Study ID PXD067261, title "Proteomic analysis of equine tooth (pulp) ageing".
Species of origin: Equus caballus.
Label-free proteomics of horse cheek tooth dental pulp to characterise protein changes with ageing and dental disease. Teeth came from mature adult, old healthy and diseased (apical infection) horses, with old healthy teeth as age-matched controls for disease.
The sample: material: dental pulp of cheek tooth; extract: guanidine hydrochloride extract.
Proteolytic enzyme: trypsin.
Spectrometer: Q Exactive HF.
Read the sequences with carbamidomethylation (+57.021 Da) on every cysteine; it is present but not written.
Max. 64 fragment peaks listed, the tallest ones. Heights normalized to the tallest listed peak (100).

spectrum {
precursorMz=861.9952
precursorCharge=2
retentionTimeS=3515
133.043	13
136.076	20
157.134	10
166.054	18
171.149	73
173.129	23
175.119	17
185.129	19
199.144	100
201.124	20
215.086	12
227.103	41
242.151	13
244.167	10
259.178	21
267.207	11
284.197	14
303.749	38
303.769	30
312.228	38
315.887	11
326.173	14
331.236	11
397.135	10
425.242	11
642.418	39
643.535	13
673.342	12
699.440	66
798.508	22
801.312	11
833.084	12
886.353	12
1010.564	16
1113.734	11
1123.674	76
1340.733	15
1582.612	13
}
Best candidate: VVLAGCPEVVGPTLLAK
How sure: 99%
Mods: only the fixed ones
Formula: C78H135N19O22S
Precursor error: +0.5 ppm
Share of listed intensity explained: 65%
Bonds covered: 8 of 16
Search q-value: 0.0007
Source protein: trans-L-3-hydroxyproline dehydratase (L3HYPDH, A0A9L0S197)
Residues: 34-50
Observed mass: 1721.976 Da
Peak annotations:
331.236 y3
642.418 y6
699.440 y7
798.508 y8
1123.674 y11
1340.733 y13
199.144 b2
312.228 b3
201.124 y2-NH3
171.149 a2
157.134 int. LA-CO
185.129 int. LA
227.103 int. PE
242.151 int. LAG
284.197 int. VLA
326.173 int. PEV
425.242 int. PEVV
133.043 immonium C(cam)